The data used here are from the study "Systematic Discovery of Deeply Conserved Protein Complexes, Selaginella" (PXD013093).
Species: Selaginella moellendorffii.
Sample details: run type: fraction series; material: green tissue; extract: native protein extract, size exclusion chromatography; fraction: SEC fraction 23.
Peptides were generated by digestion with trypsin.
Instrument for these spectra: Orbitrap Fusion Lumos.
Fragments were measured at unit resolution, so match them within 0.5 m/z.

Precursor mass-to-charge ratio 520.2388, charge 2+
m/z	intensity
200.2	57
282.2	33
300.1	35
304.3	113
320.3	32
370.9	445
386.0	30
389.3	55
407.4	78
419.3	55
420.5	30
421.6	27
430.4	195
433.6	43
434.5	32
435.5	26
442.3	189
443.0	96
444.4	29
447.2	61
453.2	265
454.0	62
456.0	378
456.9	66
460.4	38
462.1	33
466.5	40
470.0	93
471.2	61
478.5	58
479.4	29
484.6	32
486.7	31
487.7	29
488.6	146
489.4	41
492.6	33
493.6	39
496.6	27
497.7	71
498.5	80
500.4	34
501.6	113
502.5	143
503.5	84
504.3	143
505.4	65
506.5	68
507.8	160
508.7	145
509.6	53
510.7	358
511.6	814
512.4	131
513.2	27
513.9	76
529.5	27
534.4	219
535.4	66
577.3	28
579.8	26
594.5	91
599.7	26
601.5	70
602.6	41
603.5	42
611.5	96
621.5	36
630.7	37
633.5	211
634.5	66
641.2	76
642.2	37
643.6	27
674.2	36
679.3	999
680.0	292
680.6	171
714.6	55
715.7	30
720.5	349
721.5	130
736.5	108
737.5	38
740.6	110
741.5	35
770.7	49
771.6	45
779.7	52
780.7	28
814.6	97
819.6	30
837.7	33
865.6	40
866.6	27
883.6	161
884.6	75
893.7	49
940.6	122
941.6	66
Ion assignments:
304.3	y(2)+ +ER
419.3	y(3)+ +D
534.4	y(4)+ +D
633.5	y(5)+ +V
720.5	y(6)+ +S
883.6	y(7)+ +Y
442.3	y(7)++
940.6	y(8)+ +G
320.3	b(3)+ +VGY
407.4	b(4)+ +S
506.5	b(5)+ +V
621.5	b(6)+ +D
736.5	b(7)+ +D
603.5	b(6)-H2O+
511.6	parent-H2O++
535.4	y(4)+ isotope
634.5	y(5)+ isotope
721.5	y(6)+ isotope
737.5	b(7)+ isotope
884.6	y(7)+ isotope
941.6	y(8)+ isotope
Match: VGYSVDDER
Assignment confidence: firm, 99%
Lower-ranked matches: none
Molecular formula: C43H66N12O18
Precursor mass error: +1.2 ppm
Bond coverage: 7 of 8
Measured neutral mass: 1038.463 Da
Residues the ladder does not order: E8-R9